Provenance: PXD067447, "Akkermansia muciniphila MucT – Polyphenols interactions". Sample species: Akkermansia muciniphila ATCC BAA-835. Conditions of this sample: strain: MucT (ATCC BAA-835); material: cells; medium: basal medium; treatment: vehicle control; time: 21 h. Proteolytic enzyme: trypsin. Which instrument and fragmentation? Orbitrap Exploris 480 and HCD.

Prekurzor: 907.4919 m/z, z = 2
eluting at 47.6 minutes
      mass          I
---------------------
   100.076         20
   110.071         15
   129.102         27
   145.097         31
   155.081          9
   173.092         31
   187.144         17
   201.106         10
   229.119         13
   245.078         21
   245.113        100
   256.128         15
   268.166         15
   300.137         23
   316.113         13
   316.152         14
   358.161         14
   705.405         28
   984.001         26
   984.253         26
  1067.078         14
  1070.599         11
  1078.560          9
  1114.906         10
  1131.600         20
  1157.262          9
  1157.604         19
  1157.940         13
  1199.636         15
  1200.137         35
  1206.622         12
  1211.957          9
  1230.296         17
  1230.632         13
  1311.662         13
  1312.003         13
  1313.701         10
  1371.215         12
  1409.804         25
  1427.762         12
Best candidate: VSSMPELEDLLSKLPR (0.60)
Precursor neutral mass: 1812.969 Da
Peak annotations:
  705.405 y12 2+
  1409.804 y12
  256.128 b3-H2O